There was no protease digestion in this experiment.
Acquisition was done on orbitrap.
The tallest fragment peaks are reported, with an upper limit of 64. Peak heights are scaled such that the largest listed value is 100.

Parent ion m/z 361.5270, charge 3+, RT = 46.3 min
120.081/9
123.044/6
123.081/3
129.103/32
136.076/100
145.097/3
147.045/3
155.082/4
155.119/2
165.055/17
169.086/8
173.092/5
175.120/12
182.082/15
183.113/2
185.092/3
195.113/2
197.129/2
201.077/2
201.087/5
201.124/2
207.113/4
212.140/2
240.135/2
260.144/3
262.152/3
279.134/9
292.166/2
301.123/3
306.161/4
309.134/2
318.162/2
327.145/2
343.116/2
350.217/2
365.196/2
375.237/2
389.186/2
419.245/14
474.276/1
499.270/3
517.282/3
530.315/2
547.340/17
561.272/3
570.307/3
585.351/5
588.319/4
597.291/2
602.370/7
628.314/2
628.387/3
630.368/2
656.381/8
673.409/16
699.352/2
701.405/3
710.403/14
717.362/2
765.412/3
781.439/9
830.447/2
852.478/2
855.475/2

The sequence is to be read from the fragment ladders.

Precursor neutral mass is 1081.559 Da (m/z 361.5270, charge state 3+).

y ladder (C-terminus first), start = water + proton (19.018):
y1 175.120: +156.102 = R
y2 306.161: +131.041 = M
y3 419.245: +113.084 = L/I
y4 547.340: +128.095 = K
y5 710.403: +163.063 = Y
y6 781.439: +71.036 = A
y7 852.478: +71.039 = A
Gap between the last y ion and the whole peptide (MH+): 230.09 = tentatively E + T, order unknown

Result: [230.09]AAYKLMR, incomplete where a mass is shown. L is written for L/I.

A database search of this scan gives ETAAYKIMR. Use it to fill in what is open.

230.09 Da is ET, whose residues add up to 230.090.
The whole peptide comes to 1081.559 Da, against 1081.559 measured.

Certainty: very high
What each peak is:
- 136.076: immonium Y
- 547.340: y4
- 710.403: y5
- 419.245: y3
- 175.120: y1
- 781.439: y6
- 173.092: internal TA
- 155.082: internal TA-18
- 306.161: y2
- 145.097: internal TA-28
- 852.478: y7
- 292.166: internal YK
- 530.315: y4-17